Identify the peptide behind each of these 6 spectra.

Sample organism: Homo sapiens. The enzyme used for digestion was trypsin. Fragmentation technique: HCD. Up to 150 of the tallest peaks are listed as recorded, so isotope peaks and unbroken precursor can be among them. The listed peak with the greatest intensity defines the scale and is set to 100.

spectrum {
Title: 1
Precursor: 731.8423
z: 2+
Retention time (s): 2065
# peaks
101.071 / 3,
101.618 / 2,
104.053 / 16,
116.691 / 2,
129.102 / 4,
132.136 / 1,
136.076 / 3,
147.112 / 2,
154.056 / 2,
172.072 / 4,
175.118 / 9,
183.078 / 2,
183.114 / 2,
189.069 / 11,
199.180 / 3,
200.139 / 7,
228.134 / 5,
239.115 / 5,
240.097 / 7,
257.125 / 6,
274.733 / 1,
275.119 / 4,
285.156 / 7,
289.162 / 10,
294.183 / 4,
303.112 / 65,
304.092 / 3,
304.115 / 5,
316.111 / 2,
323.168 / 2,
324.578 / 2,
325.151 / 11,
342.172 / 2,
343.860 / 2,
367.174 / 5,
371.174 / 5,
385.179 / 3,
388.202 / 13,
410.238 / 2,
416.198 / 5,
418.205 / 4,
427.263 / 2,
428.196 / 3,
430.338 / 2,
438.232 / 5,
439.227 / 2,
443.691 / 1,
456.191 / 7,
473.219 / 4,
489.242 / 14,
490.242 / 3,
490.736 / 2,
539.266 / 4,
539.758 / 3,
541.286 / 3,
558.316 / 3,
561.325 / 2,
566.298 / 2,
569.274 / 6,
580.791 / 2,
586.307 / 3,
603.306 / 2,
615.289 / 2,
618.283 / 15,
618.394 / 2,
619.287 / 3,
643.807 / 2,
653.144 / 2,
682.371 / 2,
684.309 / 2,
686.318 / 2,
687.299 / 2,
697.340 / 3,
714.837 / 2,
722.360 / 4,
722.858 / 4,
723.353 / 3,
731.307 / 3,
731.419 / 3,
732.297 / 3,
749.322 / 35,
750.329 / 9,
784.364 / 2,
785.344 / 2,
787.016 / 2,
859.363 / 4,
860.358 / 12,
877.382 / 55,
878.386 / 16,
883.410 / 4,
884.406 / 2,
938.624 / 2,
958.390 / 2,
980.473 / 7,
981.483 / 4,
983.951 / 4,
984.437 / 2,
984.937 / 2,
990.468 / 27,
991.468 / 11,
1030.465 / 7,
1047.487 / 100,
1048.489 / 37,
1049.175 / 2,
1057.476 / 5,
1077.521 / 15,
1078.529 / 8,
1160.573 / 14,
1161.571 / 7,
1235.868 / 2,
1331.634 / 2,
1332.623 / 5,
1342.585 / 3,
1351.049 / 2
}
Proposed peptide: MGNLGLQMEAENR
How sure: 99%
Lower-ranked matches: none close
Theoretical neutral mass: 1461.6704 Da; Share of listed intensity explained: 71%; Protein's organism: Homo sapiens; Neutral mass: 1461.670 Da
Assignments: y1 at 175.118, y2 at 289.162, y3 at 418.205, y4 at 489.242, y5 at 618.283, y6 at 749.322, y7 at 877.382, y8 at 990.468, y9 at 1047.487, y10 at 1160.573, y10^2+ at 580.791, y12 at 1331.634, b2 at 189.069, b3 at 303.112, b4 at 416.198, b5 at 473.219, b6 at 586.307, y7-H2O at 859.363, y7-NH3 at 860.358, y9-NH3 at 1030.465, b5-NH3 at 456.191, b6-NH3 at 569.274, b7-NH3 at 697.340, a3 at 275.119, a4 at 388.202, GN internal at 172.072, NL-CO internal at 200.139, NL internal at 228.134, GNL internal at 285.156, imm. Q at 101.071, imm. M at 104.053, b3 iso1 at 304.115, y4 iso1 at 490.242, y5 iso1 at 619.287, y6 iso1 at 750.329, y7 iso1 at 878.386, y8 iso1 at 991.468, y9 iso1 at 1048.489, y10 iso1 at 1161.571

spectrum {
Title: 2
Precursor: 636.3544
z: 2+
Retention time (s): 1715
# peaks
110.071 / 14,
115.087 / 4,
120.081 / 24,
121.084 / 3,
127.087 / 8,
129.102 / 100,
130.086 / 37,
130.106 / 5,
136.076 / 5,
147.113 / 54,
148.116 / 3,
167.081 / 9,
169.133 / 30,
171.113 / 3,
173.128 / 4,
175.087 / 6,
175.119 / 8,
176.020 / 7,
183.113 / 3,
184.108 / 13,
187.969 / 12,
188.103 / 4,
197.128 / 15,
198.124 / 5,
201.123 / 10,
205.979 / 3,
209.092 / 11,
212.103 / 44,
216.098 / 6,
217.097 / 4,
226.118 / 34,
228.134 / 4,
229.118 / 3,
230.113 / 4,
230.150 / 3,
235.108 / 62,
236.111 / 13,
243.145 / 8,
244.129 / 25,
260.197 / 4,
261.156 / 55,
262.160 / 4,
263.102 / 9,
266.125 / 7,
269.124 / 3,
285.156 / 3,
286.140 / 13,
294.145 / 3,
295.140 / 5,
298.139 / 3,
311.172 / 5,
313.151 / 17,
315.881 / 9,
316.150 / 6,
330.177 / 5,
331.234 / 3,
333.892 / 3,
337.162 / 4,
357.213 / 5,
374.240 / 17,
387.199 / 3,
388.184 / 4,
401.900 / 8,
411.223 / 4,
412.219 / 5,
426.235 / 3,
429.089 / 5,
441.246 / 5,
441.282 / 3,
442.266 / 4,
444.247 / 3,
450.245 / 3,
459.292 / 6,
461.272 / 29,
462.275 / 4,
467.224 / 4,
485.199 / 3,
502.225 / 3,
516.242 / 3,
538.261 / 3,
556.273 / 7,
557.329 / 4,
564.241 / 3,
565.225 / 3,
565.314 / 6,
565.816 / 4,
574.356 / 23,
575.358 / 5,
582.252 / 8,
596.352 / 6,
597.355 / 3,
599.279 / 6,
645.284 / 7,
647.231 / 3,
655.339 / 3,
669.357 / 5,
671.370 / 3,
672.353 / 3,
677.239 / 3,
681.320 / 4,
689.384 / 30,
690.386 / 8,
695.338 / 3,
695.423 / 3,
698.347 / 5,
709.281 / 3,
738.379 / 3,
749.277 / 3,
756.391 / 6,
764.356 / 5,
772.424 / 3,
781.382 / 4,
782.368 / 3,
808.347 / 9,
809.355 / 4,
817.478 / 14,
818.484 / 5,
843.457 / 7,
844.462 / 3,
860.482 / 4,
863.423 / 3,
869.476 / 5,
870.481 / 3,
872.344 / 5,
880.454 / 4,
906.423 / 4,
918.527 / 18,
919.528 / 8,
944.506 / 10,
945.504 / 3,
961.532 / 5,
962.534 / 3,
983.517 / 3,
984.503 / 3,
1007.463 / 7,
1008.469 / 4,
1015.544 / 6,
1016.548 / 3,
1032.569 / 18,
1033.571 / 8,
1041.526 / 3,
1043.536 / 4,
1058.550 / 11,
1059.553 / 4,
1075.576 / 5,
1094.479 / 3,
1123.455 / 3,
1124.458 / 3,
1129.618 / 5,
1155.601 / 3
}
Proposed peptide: [Carbamyl]-VPNTKDLSLNK
How sure: 99%
Lower-ranked matches: none close
Theoretical neutral mass: 1270.6881 Da; Share of listed intensity explained: 45%; Protein's organism: Homo sapiens; Neutral mass: 1270.694 Da
Assignments: y1 at 147.113, y2 at 261.156, y3 at 374.240, y4 at 461.272, y5 at 574.356, y6 at 689.384, y7 at 817.478, y8 at 918.527, y9 at 1032.569, y10 at 1129.618, y10^2+ at 565.314, b6 at 698.347, y1-H2O at 129.102, y1-NH3 at 130.086, y2-H2O at 243.145, y2-NH3 at 244.129, y3-NH3 at 357.213, y4-NH3 at 444.247, y5-NH3 at 557.329, y6-H2O at 671.370, y6-NH3 at 672.353, y9-NH3 at 1015.544, b6-NH3 at 681.320, b8-H2O at 880.454, a1 at 115.087, PNT-H2O internal at 295.140, DLS-H2O internal at 298.139, PNT internal at 313.151, DLS internal at 316.150, PNTK internal at 441.246, PNTKD internal at 556.273, PNTKDL internal at 669.357, y1-H2O iso1 at 130.106, y1 iso1 at 148.116, y2 iso1 at 262.160, y4 iso1 at 462.275, y10^2+ iso1 at 565.816, y5 iso1 at 575.358, y6 iso1 at 690.386, y7 iso1 at 818.484, y8 iso1 at 919.528, y9-NH3 iso1 at 1016.548, y9 iso1 at 1033.571

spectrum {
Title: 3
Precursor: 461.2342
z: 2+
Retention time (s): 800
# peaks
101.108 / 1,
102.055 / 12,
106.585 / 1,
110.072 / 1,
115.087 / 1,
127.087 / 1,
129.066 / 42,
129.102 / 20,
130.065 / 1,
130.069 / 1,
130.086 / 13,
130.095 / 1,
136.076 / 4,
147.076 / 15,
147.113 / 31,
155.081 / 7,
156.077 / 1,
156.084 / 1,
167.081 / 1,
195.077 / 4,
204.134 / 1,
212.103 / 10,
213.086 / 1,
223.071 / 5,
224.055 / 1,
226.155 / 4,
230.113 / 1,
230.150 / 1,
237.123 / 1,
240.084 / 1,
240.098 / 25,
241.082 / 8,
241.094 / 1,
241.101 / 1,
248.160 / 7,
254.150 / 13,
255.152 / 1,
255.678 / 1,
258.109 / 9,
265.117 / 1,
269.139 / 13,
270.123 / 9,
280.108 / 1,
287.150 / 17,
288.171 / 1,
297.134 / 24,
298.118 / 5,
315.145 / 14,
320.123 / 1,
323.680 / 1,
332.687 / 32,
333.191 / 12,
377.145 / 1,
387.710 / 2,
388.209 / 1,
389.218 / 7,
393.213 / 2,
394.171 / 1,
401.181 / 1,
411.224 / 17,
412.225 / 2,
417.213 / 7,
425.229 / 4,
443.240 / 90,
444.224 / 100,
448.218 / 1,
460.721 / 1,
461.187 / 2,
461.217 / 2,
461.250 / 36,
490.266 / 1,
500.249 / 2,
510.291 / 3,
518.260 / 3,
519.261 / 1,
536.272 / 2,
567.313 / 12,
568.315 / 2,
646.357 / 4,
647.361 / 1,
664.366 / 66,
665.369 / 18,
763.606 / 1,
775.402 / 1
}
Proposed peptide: EQPGVYTK
How sure: 90%
Lower-ranked matches: none close
Theoretical neutral mass: 920.4603 Da; Share of listed intensity explained: 43%; Neutral mass: 920.454 Da
Assignments: y1 at 147.113, y2 at 248.160, y3 at 411.224, y4 at 510.291, y5 at 567.313, y6 at 664.366, y6^2+ at 332.687, b2 at 258.109, y1-H2O at 129.102, y1-NH3 at 130.086, y2-H2O at 230.150, y3-H2O at 393.213, y6-H2O at 646.357, y6-H2O^2+ at 323.680, y7-NH3 at 775.402, y7-H2O^2+ at 387.710, b2-H2O at 240.098, b2-NH3 at 241.082, b4-H2O at 394.171, a1 at 102.055, a2 at 230.113, PGV internal at 254.150, PGVY internal at 417.213, PGVYT internal at 518.260, imm. K at 101.108, imm. Y at 136.076, b2-H2O iso1 at 241.101, PGV internal iso1 at 255.152, y6^2+ iso1 at 333.191, y7-H2O^2+ iso1 at 388.209, y3 iso1 at 412.225, PGVYT internal iso1 at 519.261, y5 iso1 at 568.315, y6-H2O iso1 at 647.361, y6 iso1 at 665.369

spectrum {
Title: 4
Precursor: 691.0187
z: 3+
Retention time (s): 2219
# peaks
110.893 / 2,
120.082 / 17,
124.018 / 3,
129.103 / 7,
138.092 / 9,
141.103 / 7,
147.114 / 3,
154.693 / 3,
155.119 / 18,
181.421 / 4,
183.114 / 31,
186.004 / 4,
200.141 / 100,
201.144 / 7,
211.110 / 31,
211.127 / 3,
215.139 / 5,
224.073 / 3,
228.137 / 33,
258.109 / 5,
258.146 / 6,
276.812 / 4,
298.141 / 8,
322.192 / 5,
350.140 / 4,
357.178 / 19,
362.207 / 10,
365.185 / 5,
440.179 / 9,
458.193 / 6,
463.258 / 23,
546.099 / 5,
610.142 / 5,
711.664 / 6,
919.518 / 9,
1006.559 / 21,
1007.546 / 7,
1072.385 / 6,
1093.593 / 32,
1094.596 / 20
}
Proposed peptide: NLETSSAFQSSSQKLTSQK
How sure: 90%
Lower-ranked matches: none close
Theoretical neutral mass: 2070.0229 Da; Share of listed intensity explained: 69%; Protein's organism: Homo sapiens; Neutral mass: 2070.034 Da
Assignments: y1 at 147.114, y2^2+ at 138.092, y3 at 362.207, y4 at 463.258, y8 at 919.518, y9 at 1006.559, y10 at 1093.593, b2 at 228.137, b3 at 357.178, y1-H2O at 129.103, y2-NH3 at 258.146, b2-NH3 at 211.110, a2 at 200.141, LT internal at 215.139, imm. F at 120.082, a2 iso1 at 201.144, y10 iso1 at 1094.596

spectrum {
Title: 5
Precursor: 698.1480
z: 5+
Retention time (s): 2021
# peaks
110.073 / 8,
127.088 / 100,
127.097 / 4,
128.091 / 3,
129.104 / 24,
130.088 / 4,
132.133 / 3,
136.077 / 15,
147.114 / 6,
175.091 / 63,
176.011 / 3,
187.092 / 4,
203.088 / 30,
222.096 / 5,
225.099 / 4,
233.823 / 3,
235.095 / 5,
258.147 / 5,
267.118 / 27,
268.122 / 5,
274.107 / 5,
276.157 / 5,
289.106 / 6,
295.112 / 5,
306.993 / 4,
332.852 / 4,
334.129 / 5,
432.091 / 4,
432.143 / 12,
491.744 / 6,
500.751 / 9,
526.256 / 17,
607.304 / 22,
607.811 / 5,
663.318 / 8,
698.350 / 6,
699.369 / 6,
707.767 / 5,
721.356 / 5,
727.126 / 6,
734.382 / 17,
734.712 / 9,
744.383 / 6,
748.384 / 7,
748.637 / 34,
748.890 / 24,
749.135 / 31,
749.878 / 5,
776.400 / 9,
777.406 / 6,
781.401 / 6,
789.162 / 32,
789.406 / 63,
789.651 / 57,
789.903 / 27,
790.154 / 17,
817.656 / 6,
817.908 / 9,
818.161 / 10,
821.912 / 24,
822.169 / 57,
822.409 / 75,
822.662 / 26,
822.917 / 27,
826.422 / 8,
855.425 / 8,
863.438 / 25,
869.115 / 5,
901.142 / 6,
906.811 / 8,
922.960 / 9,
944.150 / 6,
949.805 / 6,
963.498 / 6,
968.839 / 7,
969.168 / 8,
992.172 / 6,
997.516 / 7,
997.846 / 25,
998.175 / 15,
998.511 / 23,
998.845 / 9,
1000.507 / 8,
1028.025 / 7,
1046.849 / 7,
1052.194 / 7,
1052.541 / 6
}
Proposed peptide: AMMYSGELKFEKRTSSAQVEGGVHSLHSYEK
How sure: 90%
Lower-ranked matches: none close
Theoretical neutral mass: 3485.6708 Da; Share of listed intensity explained: 29%; Protein's organism: Homo sapiens; Neutral mass: 3485.704 Da
Assignments: y1 at 147.114, y2 at 276.157, y4 at 526.256, y5 at 663.318, y6 at 776.400, y7 at 863.438, y8 at 1000.507, y8^2+ at 500.751, y11^2+ at 607.304, y13^2+ at 721.356, y27^3+ at 997.516, b2 at 203.088, b3 at 334.129, y1-H2O at 129.104, y1-NH3 at 130.088, y2-H2O at 258.147, y8-H2O^2+ at 491.744, y16-H2O^2+ at 855.425, y19-NH3^2+ at 1028.025, a2 at 175.091, SGE internal at 274.107, imm. H at 110.073, imm. Y at 136.077, y11^2+ iso1 at 607.811, y6 iso1 at 777.406, y27^3+ iso1 at 997.846, y27^3+ iso2 at 998.175, y27^3+ iso3 at 998.511

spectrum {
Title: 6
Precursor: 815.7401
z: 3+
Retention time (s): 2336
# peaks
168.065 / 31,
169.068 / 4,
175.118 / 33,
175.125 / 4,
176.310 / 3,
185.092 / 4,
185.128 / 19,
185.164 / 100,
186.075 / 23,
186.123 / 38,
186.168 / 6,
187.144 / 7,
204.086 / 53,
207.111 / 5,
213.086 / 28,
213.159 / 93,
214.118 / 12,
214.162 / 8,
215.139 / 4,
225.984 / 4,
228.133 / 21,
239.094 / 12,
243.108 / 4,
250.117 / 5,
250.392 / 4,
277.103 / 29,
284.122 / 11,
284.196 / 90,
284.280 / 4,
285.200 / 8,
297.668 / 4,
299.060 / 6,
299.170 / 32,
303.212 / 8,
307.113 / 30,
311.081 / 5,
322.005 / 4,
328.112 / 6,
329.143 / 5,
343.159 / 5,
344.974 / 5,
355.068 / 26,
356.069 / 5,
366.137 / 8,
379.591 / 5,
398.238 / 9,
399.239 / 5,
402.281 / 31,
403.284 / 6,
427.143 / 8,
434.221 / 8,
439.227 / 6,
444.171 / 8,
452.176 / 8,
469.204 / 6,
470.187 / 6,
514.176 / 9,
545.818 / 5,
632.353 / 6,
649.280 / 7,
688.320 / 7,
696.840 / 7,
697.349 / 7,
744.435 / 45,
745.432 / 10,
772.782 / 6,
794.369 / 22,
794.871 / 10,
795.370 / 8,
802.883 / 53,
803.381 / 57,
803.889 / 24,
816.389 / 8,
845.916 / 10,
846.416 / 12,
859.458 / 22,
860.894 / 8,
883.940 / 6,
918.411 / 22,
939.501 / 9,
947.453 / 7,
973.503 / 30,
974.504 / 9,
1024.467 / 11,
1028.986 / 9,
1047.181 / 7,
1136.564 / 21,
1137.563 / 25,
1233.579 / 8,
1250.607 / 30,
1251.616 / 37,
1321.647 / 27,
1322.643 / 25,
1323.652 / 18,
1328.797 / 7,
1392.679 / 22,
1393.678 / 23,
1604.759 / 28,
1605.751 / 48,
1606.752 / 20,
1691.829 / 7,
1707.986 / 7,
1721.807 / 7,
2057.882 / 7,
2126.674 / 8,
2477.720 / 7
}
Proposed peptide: VIAINVDDPDAANYNDINDVKR selected as M+1
How sure: 90%
Lower-ranked matches: none close
Theoretical neutral mass: 2443.1979 Da; Share of listed intensity explained: 70%; Protein's organism: Homo sapiens; Neutral mass: 2444.198 Da (M+1 peak)
Assignments: y1 at 175.118, y2 at 303.212, y3 at 402.281, y6 at 744.435, y7 at 859.458, y8 at 973.503, y9 at 1136.564, y10 at 1250.607, y11 at 1321.647, y12 at 1392.679, y12^2+ at 696.840, y14 at 1604.759, y14^2+ at 802.883, y18^2+ at 1024.467, b2 at 213.159, b3 at 284.196, y2-H2O at 285.200, y10-NH3 at 1233.579, y14-NH3^2+ at 794.369, a2 at 185.164, DP-CO internal at 185.092, IA internal at 185.128, NV-CO internal at 186.123, DP internal at 213.086, NV internal at 214.118, IN internal at 228.133, PDA internal at 284.122, AIN internal at 299.170, DDP internal at 328.112, NVD internal at 329.143, NDI internal at 343.159, AINV internal at 398.238, NVDD internal at 444.171, PDAAN internal at 469.204, a2 iso1 at 186.168, b2 iso1 at 214.162, AINV internal iso1 at 399.239, y3 iso1 at 403.284, y6 iso1 at 745.432, y14-NH3^2+ iso1 at 794.871, y14-NH3^2+ iso2 at 795.370, y14^2+ iso1 at 803.381, y14^2+ iso2 at 803.889, y8 iso1 at 974.504, y9 iso1 at 1137.563, y10 iso1 at 1251.616, y11 iso1 at 1322.643, y11 iso2 at 1323.652, y12 iso1 at 1393.678, y14 iso1 at 1605.751, y14 iso2 at 1606.752